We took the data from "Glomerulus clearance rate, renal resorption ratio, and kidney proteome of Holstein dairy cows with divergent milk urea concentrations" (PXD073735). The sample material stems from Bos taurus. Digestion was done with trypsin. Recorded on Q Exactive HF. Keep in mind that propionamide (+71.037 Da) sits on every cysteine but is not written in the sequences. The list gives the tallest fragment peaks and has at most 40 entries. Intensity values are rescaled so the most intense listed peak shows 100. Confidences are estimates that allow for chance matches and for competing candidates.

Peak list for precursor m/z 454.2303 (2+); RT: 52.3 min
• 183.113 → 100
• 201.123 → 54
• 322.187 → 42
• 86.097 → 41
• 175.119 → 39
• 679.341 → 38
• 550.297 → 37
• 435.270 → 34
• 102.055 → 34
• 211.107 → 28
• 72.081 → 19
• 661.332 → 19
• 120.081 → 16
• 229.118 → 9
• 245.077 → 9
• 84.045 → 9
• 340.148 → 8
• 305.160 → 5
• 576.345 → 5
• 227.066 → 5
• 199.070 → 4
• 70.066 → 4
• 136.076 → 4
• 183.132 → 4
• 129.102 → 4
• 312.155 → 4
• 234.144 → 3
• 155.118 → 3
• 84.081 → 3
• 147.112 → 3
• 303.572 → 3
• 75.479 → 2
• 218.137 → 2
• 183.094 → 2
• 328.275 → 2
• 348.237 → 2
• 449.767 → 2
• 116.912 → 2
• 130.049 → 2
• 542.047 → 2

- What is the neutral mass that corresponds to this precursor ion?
  Multiplying (m/z − 1.00728) by 2 gives a neutral mass of 906.446 Da.

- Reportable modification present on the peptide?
  No reportable modification.

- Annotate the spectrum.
  y1 at 175.12; y2 at 322.19; y3 at 435.27; y4 at 550.30; y5 at 679.34; b2 at 229.12; y2-NH3 at 305.16; y5-H2O at 661.33; b2-H2O at 211.11; b3-H2O at 340.15; a1 at 102.06; a2 at 201.12; int ED-H2O at 227.07; int ED at 245.08; immonium V at 72.08; immonium E-H2O at 84.05; immonium L/I at 86.10; immonium F at 120.08

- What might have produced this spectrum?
  EVEDLFR (near certain, 99%)

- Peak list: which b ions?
  b2.

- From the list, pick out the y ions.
  y1, y2, y3, y4 and y5.